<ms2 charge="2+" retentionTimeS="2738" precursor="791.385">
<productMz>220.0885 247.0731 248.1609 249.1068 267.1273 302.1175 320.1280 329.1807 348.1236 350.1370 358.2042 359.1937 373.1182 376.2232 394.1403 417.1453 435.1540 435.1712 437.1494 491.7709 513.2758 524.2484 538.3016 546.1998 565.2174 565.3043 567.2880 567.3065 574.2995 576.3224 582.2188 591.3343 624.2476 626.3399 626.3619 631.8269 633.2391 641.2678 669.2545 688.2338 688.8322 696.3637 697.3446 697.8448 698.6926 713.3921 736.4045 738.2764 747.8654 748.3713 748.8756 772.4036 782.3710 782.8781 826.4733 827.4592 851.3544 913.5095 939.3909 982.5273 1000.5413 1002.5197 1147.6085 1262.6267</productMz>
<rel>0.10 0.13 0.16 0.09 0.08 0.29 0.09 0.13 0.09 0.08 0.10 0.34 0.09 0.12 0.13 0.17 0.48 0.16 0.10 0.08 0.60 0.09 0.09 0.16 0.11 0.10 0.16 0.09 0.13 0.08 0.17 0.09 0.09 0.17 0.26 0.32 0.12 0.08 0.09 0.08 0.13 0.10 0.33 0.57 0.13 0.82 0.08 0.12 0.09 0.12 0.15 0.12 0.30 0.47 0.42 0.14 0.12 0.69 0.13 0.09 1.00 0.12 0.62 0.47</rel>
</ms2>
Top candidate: STMDFSSLSLHQTK
Confidence: confident
Molecular formula: C67H108N18O24S
Share of listed intensity explained: 74%
Bond coverage: 12 of 13
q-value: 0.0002
Neutral mass: 1580.755 Da
Order not shown by the fragments: T13-K14
Peak identities: 247.0731 -> internal MD; 248.1609 -> y2; 302.1175 -> b3-18; 320.1280 -> b3; 348.1236 -> internal TMD; 350.1370 -> internal DFS; 358.2042 -> y3-18; 359.1937 -> y3-17; 376.2232 -> y3; 394.1403 -> internal MDF; 417.1453 -> b4-18; 435.1540 -> b4; 491.7709 -> y9-18^2+; 513.2758 -> y4; 565.3043 -> y10-18^2+; 574.2995 -> y10^2+; 582.2188 -> b5; 626.3619 -> y5; 631.8269 -> y11^2+; 669.2545 -> b6; 688.8322 -> y12-17^2+; 696.3637 -> y6-17; 697.3446 -> y12^2+; 713.3921 -> y6; 738.2764 -> b7-18; 747.8654 -> y13^2+; 748.3713 -> y13^2+ M+1; 748.8756 -> y13^2+ M+2; 782.3710 -> prec-18^2+; 782.8781 -> prec-17^2+; 826.4733 -> y7; 851.3544 -> b8-18; 913.5095 -> y8; 982.5273 -> y9-18; 1000.5413 -> y9; 1147.6085 -> y10; 1262.6267 -> y11

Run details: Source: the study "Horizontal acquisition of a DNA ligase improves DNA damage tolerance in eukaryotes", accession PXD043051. The sample under study is from Adineta vaga. The sample: material: whole animal soluble protein extract. Protein cleavage by trypsin. Instrument: timsTOF Pro.